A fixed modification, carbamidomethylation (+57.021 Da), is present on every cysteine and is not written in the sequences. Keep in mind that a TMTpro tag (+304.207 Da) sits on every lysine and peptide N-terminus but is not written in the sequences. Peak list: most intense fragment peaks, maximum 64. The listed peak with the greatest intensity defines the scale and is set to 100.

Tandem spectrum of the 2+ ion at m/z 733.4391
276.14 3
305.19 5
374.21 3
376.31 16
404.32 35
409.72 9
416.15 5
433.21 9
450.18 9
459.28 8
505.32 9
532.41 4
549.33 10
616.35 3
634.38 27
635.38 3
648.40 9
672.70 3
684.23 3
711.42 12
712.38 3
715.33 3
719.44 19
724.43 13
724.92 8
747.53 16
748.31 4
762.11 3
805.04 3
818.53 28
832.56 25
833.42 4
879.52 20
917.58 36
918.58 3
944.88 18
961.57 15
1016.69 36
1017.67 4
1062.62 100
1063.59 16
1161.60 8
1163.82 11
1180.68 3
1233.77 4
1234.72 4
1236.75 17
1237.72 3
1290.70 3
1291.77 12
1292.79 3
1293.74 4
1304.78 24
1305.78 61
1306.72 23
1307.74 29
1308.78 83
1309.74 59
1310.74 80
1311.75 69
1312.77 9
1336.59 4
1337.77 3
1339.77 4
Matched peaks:
ion	m/z
y9	1062.62
b7	1016.69
b6	917.58
b1	404.32
b5	818.53
b3	634.38
y7	832.56
y6	719.44
y9 iso1	1063.59
b4	747.53
a1	376.31
y8	961.57
prec-H2O^2	724.43
b9	1291.77
b8	1163.82
y4	549.33
y3	450.18
y3-NH3	433.21
y5	648.40
b2	505.32
y7 iso1	833.42
b7 iso1	1017.67
b6 iso1	918.58
b3 iso1	635.38
b9 iso1	1292.79
b3-H2O	616.35
Likeliest peptide: VTEIAVVFQR
Assignment confidence: 99%
Other contenders: nothing close
Formula: C61[13C]7H113N15[15N]2O18; Monoisotopic mass: 1464.8625 Da; Bond coverage: 9 of 9; Protein: Glucose-6-phosphate 1-dehydrogenase (zwf, A0ABY3WP39); Location: 370-379; Protein's organism: Streptomyces formicae; Residues whose order the peaks leave open: none

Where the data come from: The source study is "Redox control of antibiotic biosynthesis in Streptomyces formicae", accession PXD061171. Sample: Streptomyces formicae. Sample details: material: whole-cell biomass; medium: SFM agar; time: 5 days growth. The digestion used trypsin. Mass spectrometer Orbitrap Eclipse, fragmentation CID. The fragment scans are low resolution (about ±0.5 m/z).